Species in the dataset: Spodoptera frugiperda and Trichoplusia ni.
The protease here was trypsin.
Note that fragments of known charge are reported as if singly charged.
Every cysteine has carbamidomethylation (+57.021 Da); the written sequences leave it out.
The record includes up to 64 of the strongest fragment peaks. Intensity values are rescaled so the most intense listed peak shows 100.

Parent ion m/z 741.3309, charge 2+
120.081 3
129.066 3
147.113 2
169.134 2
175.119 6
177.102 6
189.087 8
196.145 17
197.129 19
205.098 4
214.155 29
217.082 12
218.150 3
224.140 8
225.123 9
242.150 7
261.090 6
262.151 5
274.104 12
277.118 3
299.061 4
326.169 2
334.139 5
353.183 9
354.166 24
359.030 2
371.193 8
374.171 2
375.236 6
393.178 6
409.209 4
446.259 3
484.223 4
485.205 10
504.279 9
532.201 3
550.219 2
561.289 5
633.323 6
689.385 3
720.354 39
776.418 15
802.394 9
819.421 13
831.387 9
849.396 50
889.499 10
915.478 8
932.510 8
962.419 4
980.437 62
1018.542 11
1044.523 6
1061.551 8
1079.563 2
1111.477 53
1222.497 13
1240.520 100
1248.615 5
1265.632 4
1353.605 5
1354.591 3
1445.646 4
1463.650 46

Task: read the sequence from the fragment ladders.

The 2+ precursor at m/z 741.3309 corresponds to a neutral mass of 1480.647 Da.

Stepping through the y ions from the C-terminus, beginning from water plus a proton (19.018):
y1 175.119: +156.101 = R
y2 262.151: +87.032 = S
y3 375.236: +113.085 = L/I
y4 504.279: +129.043 = E
y5 633.323: +129.044 = E
y6 720.354: +87.031 = S
y7 849.396: +129.042 = E
y8 980.437: +131.041 = M
y9 1111.477: +131.040 = M
y10 1240.520: +129.043 = E
y11 1353.605: +113.085 = L/I
From: last y ion; to: whole peptide (MH+); difference: 128.05 = Q

Series: b; read from: N-terminus; start: a proton (1.007):
b2 242.150: +241.143 = possibly L/I + Q
b3 371.193: +129.043 = E

For the matched peptide, QIEMMESEELSR, the calculated mass is 1480.654 Da. Note that the steps do not separate L from I.

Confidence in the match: 99%
Peak labels: {"y1": 175.119, "y2": 262.151, "y3": 375.236, "y4": 504.279, "y5": 633.323, "y6": 720.354, "y7": 849.396, "y8": 980.437, "y9": 1111.477, "y10": 1240.520, "y11": 1353.605, "b2": 242.150, "b3": 371.193, "y7-H2O": 831.387, "y8-H2O": 962.419, "b2-H2O": 224.140, "b2-NH3": 225.123, "b3-H2O": 353.183, "b3-NH3": 354.166, "b4-H2O": 484.223, "b4-NH3": 485.205, "a2": 214.155, "internal ES-CO": 189.087, "internal ES": 217.082, "internal EM": 261.090}